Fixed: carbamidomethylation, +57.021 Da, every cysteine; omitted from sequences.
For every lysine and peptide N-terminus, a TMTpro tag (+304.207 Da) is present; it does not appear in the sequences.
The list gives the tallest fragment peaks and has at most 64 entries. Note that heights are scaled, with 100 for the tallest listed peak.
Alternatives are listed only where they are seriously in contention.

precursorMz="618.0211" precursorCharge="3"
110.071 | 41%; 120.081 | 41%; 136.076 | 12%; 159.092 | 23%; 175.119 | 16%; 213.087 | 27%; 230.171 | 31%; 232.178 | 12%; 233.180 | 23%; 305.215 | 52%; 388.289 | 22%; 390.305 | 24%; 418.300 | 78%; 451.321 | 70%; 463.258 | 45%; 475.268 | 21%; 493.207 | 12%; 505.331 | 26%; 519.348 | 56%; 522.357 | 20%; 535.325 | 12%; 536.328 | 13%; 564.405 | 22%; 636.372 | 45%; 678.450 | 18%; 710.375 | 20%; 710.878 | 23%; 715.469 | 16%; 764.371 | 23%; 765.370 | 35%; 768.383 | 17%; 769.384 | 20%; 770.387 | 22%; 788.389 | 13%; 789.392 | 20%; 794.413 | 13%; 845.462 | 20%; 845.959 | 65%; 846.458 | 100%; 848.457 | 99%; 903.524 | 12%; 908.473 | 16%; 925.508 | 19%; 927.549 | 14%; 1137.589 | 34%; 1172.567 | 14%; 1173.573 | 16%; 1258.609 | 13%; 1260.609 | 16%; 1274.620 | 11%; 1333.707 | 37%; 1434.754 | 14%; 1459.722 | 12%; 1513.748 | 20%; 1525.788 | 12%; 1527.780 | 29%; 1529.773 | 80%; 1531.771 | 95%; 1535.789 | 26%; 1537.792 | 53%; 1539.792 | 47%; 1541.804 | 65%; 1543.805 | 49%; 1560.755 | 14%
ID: no confident match
Precursor neutral mass: 1851.041 Da

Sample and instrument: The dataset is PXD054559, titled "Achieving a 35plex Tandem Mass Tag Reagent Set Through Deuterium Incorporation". The biological source of the sample is Homo sapiens. The protease used was trypsin. The fragmentation method was HCD.